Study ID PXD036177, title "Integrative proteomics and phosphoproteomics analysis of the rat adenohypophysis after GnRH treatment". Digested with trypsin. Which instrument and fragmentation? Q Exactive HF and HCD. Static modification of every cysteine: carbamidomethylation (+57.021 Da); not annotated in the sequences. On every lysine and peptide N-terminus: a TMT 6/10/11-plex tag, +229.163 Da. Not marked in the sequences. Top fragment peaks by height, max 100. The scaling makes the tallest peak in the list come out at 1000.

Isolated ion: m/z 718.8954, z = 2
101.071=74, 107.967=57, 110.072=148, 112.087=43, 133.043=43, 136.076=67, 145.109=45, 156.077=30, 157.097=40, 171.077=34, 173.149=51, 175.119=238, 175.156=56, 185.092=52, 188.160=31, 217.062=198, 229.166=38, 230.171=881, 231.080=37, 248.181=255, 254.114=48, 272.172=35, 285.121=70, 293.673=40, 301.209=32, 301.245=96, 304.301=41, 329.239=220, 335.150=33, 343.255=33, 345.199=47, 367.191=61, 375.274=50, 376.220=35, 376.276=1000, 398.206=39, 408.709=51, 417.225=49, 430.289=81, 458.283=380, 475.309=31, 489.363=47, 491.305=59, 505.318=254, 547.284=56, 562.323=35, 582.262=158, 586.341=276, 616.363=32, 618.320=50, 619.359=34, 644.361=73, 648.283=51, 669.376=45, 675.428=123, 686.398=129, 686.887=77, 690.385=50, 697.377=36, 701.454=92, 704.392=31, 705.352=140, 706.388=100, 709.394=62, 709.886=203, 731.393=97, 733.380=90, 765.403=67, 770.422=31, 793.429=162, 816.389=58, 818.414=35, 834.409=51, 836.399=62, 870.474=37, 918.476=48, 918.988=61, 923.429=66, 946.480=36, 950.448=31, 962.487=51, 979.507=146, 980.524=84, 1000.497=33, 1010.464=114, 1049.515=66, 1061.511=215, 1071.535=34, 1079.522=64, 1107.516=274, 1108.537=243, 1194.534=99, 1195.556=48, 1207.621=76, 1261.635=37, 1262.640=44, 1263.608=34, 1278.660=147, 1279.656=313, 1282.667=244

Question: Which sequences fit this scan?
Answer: VEWSSQDK - secure, 99%

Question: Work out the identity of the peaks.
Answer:
m/z 376.276: y1
m/z 491.305: y2
m/z 619.359: y3
m/z 706.388: y4
m/z 793.429: y5
m/z 979.507: y6
m/z 1108.537: y7
m/z 329.239: b1
m/z 458.283: b2
m/z 644.361: b3
m/z 731.393: b4
m/z 818.414: b5
m/z 946.480: b6
m/z 1061.511: b7
m/z 962.487: y6-NH3
m/z 301.245: a1
m/z 430.289: a2
m/z 616.363: a3
m/z 709.886: precursor-H2O 2+
m/z 101.071: Imm-Q
m/z 230.171: whole tag

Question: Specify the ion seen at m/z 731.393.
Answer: At m/z 731.393 the ion is b4, which denotes the first 4 residues (VEWS), charge 1+.